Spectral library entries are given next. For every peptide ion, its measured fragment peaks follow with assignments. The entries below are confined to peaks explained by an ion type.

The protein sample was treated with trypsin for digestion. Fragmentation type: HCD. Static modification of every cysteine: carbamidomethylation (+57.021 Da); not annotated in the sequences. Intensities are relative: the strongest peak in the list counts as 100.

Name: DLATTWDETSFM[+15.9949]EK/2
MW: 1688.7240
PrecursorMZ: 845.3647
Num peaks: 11
147.113 36 y1
159.092 22 immonium W
201.123 83 a2
229.118 100 b2
300.157 23 b3
401.203 13 b4
423.191 16 y3
938.413 18 y8-CH4SO
1002.407 22 y8
1188.488 57 y9
1289.544 22 y10
Confidence: highly likely

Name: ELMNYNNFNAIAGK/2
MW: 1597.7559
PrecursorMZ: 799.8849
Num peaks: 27
147.112 18 y1
186.123 12 y2-H2O
204.134 58 y2
215.139 90 a2
225.123 18 b2-H2O
242.150 12 int. IAG
243.133 73 b2
246.091 27 int. MN
250.119 17 int. NY-CO
262.117 5 int. NF
275.171 100 y3
278.113 13 int. NY
356.162 20 b3-H2O
388.254 35 y4
459.292 28 y5
471.191 5 b4-NH3
573.338 26 y6
633.272 16 b5-H2O
651.280 7 b5
720.403 28 y7
834.445 28 y8
931.467 19 y9-NH3
948.492 52 y9
1111.556 41 y10
1208.567 6 y11-NH3
1225.602 42 y11
1356.634 18 y12
Confidence: almost certain

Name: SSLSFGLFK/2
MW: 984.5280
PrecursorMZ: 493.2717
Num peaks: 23
147.076 43 a2
147.112 16 y1
157.061 6 b2-H2O
173.129 26 int. SL-CO
175.071 30 b2
201.123 11 int. SL
207.112 8 int. SF-CO
235.107 9 int. SF
270.145 20 b3-H2O
276.171 6 y2-H2O
288.156 3 b3
292.129 28 int. SFG
294.181 47 y2
318.181 11 int. FGL
405.213 17 int. LSFG
407.264 8 y3
464.286 29 y4
611.354 32 y5
680.377 5 y6-H2O
698.387 100 y6
793.466 2 y7-H2O
811.471 40 y7
898.503 6 y8
Confidence: almost certain